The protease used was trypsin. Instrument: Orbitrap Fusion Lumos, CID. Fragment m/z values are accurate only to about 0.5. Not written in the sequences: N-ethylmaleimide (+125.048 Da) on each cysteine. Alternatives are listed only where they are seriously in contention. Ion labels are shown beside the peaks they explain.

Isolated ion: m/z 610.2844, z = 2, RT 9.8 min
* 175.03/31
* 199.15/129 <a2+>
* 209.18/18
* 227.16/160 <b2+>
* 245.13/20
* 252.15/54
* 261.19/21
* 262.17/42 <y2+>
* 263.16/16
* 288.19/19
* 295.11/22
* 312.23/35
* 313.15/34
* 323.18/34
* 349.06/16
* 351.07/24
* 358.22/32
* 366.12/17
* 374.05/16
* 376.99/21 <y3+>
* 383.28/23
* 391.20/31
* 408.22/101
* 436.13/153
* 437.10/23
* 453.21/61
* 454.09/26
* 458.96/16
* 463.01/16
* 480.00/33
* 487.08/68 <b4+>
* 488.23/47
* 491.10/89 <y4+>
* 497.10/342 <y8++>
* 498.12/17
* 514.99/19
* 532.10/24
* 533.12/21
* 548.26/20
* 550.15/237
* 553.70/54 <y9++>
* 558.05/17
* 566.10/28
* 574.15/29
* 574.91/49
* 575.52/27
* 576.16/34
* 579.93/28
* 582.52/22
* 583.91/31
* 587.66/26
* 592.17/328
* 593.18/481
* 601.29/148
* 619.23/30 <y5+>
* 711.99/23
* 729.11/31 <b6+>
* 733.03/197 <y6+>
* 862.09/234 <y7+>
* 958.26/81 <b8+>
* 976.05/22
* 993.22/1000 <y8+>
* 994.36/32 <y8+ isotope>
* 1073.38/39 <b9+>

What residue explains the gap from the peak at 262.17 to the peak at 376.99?
It works out to 114.82, which fits aspartate (D) (residue mass 115.03).

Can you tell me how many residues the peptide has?
Length: 10 residues.

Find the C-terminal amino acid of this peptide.
It is lysine (K).

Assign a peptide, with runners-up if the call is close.
IIMENQNDDK
ID confidence: very strong
Other candidates: none close